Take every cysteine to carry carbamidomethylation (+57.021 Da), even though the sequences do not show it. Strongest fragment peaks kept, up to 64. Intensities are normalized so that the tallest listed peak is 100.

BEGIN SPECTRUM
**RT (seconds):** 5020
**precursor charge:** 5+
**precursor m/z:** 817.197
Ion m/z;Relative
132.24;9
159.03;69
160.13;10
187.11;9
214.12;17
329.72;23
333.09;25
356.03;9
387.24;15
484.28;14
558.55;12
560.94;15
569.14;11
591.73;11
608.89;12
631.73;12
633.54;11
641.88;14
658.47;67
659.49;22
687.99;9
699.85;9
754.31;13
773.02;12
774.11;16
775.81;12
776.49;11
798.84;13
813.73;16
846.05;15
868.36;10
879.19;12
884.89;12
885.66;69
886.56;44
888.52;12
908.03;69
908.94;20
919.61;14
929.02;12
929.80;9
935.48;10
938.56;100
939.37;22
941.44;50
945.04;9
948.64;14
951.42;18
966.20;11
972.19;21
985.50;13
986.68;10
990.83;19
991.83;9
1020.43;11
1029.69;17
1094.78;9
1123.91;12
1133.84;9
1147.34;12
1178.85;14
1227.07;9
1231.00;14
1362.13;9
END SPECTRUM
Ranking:
1) MINDRLPNHGILGEEFGSERADAECVWVLDPIDGTR [90%]
Modifications: only the fixed ones | Chemical formula: C175H273N51O58S2 | Cleavages seen: 9 of 35 | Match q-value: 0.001 | Observed mass: 4080.949 Da | Stretches of unproven order: M1-I11, G13-F16, G17-R20, A21-D22, A23-W27, V28-L29, P31-D33, G34-R36
Identified fragments:
938.56 b25 3+ or b17-H2O 2+
159.03 immonium W
658.47 y6
941.44 y25 3+
333.09 y3
329.72 y6 2+
659.49 y6 iso1
813.73 precursor-H2O 5+
387.24 y7 2+
985.50 y9
1123.91 y20 2+
986.68 y9 iso1
868.36 y8-H2O
1133.84 b20 2+
1227.07 b22 2+
687.99 b12 2+

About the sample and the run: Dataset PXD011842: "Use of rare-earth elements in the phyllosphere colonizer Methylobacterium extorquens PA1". organism=Methylorubrum extorquens PA1. Sample conditions: strain: PA1; material: bacterial cells. The digesting enzyme was trypsin. Mass spectrometer Orbitrap Fusion, fragmentation HCD. The fragment scans are low resolution (about ±0.5 m/z).